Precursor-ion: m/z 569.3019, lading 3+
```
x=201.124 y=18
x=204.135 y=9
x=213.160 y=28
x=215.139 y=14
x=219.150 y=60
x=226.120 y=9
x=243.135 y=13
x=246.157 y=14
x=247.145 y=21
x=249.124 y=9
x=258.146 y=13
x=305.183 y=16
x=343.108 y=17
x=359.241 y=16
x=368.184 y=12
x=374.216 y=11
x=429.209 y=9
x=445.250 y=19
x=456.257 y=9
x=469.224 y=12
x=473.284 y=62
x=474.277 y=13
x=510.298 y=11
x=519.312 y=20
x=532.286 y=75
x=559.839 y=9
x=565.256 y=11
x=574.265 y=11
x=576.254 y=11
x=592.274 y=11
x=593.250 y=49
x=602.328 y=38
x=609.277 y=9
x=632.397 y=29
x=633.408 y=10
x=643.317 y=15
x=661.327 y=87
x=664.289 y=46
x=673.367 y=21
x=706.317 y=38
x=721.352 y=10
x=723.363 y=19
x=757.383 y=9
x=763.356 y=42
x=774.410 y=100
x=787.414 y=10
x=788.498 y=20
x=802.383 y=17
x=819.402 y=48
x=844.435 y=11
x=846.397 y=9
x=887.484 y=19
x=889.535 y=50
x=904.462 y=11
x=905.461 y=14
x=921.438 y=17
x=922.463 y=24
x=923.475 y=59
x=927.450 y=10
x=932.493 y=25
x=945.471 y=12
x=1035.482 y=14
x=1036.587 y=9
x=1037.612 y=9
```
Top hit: DANKYNLLLESAQAR
Confidence in the match: 99%
Alternative assignments: none close
Modifications: none; Chemical formula: C73H120N22O25; Theoretical neutral mass: 1704.8795 Da; Precursor error: +2.6 ppm; Explained intensity: 34%; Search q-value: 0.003; Observed mass: 1704.884 Da; Peptide ends: one end was not made by the enzyme; Residues whose order the peaks leave open: D1-K4, A14-R15
Peak annotations:
| m/z | ion |
|---|---|
| 246.157 | y2 |
| 374.216 | y3 |
| 445.250 | y4 |
| 532.286 | y5 |
| 661.327 | y6 |
| 774.410 | y7 |
| 429.209 | b4 |
| 592.274 | b5 |
| 706.317 | b6 |
| 819.402 | b7 |
| 932.493 | b8 |
| 643.317 | y6-H2O |
| 757.383 | y7-NH3 |
| 787.414 | y14-NH3^2 |
| 574.265 | b5-H2O |
| 802.383 | b7-NH3 |

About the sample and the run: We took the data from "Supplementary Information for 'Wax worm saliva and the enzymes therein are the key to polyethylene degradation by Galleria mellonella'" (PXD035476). The origin of the sample is Galleria mellonella. Conditions of this sample: material: saliva; time: larva; medium: beeswax. Digest: trypsin. Mass spectrometer used: Q Exactive HF.